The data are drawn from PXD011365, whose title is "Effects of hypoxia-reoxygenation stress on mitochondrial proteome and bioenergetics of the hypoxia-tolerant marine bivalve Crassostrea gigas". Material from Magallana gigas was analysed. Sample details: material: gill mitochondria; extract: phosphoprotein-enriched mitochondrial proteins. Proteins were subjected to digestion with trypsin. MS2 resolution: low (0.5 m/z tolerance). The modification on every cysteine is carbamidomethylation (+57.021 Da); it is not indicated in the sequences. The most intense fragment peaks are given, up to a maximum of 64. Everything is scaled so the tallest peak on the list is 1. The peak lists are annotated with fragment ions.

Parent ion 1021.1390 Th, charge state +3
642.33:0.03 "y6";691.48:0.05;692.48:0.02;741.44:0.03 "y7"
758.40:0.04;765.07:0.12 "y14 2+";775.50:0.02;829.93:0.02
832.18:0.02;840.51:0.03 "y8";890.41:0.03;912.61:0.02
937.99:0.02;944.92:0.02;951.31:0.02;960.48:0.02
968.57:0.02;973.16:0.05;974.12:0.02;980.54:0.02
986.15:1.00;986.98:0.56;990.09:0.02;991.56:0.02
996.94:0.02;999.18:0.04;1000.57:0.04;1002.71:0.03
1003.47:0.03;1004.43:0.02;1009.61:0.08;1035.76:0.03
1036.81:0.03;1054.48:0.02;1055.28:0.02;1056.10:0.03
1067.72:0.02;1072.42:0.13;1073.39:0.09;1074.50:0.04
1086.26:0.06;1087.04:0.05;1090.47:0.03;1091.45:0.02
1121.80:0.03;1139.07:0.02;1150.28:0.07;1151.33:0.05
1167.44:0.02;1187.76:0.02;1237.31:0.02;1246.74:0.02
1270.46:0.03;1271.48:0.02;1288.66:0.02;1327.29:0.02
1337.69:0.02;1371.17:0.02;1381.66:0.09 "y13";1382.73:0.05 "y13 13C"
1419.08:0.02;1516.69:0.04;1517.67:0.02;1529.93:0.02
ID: QPMEEDKTTGGIMDFPEDEAVVHLSASK, 0.90
Theoretical neutral mass: 3060.4056 Da | Error: -3.4 ppm | Order not shown by the fragments: Q1-D14, P16-A20, H23-K28